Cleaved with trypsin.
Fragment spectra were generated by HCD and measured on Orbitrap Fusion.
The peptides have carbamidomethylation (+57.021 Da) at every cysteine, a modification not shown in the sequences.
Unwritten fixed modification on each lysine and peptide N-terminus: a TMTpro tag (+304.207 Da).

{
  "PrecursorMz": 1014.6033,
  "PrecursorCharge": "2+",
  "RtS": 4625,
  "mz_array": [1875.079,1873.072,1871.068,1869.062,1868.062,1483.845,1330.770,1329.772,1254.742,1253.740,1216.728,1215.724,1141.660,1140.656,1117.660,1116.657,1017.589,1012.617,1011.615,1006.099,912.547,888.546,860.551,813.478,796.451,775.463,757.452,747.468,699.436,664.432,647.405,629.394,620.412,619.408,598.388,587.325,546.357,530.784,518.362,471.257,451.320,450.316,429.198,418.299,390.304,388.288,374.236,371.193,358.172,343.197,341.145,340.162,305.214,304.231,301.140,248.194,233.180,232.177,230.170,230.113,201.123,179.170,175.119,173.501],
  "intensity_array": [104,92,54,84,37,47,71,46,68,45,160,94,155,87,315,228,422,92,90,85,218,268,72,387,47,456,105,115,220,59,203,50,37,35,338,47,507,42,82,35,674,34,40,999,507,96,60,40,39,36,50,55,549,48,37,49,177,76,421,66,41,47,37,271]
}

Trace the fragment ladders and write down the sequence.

The precursor appears at m/z 1014.6033 with charge 2+; its neutral mass is 2027.192 Da.

The y-ion series, read from the C-terminus, with a start of 19.018 (water plus a proton):
y1 451.320: +432.302 = K(+304.21)
y2 598.388: +147.068 = F
y3 699.436: +101.048 = T
y4 813.478: +114.042 = N
y5 912.547: +99.069 = V
y6 1011.615: +99.068 = V
y7 1140.656: +129.041 = E
y8 1253.740: +113.084 = L/I
From the last y ion to the intact peptide (MH+): 774.46 = residues not identified by this step

b series, reading in from the N-terminus, initial value a proton (1.007):
b1 418.299: +417.292 = L/I with the terminal +304.21
b2 546.357: +128.058 = Q
b3 647.405: +101.048 = T
b4 775.463: +128.058 = Q
b5 888.546: +113.083 = L/I
b6 1017.589: +129.043 = E
b7 1116.657: +99.068 = V
b8 1215.724: +99.067 = V
b9 1329.772: +114.048 = N
Subtract the last b ion from the whole peptide (MH+, less water): 680.42 = residues not identified by this step

The matched peptide reads IQTQIEVVNTFK and has a calculated mass of 2027.191 Da. The masses do not tell L from I, so that choice is not read from the ladders.

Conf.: confident
What each peak is: y1 at 451.320 | y2 at 598.388 | y3 at 699.436 | y4 at 813.478 | y5 at 912.547 | y6 at 1011.615 | y7 at 1140.656 | y8 at 1253.740 | b1 at 418.299 | b2 at 546.357 | b3 at 647.405 | b4 at 775.463 | b5 at 888.546 | b6 at 1017.589 | b7 at 1116.657 | b8 at 1215.724 | b9 at 1329.772 | y4-NH3 at 796.451 | b3-H2O at 629.394 | b4-H2O at 757.452 | a1 at 390.304 | a2 at 518.362 | a3 at 619.408 | a4 at 747.468 | a5 at 860.551 | int(QT) at 230.113 | int(QTQ-H2O) at 340.162 | int(TQI) at 343.197 | int(QTQ) at 358.172 | int(QIE) at 371.193 | int(QTQI) at 471.257 | tag ion at 305.214 | y6 iso1 at 1012.617 | b7 iso1 at 1117.660 | y8 iso1 at 1254.742 | b9 iso1 at 1330.770